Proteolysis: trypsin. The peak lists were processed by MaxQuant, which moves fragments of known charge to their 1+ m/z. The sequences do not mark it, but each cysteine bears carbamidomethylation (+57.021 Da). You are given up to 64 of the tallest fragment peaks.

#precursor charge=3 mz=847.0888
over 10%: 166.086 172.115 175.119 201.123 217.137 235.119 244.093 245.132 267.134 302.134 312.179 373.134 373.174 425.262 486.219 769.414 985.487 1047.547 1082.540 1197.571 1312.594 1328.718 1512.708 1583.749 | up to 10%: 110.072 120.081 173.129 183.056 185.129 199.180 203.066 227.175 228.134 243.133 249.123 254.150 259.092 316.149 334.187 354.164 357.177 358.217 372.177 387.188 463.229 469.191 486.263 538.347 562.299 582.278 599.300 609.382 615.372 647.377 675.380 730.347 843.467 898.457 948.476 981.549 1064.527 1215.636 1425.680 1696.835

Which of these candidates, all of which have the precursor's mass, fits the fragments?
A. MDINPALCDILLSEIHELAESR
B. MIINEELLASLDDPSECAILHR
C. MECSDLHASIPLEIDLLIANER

B, peptide MIINEELLASLDDPSECAILHR. Matched ions (b and y): 1 for A, 18 for B and 1 for C.

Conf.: 0.99
Annotation: immonium H (110.072) | int SL-CO (173.129) | y1 (175.119) | int LA (185.129) | int II-CO (199.180) | int SL (201.123) | a2 (217.137) | int II (227.175) | int IN (228.134) | int EL (243.133) | int NE (244.093) | b2 (245.132) | int EE (259.092) | y2 (312.179) | int SLD (316.149) | int EEL-H2O (354.164) | int INE (357.177) | b3 (358.217) | int EEL (372.177) | int NEE (373.134) | int ASLD (387.188) | y3 (425.262) | int INEE (486.219) | y4 (538.347) | y5 (609.382) | b6 (730.347) | y6 (769.414) | y7 (898.457) | y8 (985.487) | y9-H2O (1064.527) | y9 (1082.540) | y10 (1197.571) | y11 (1312.594) | y12 (1425.680) | y13 (1512.708) | y14 (1583.749) | y15 (1696.835)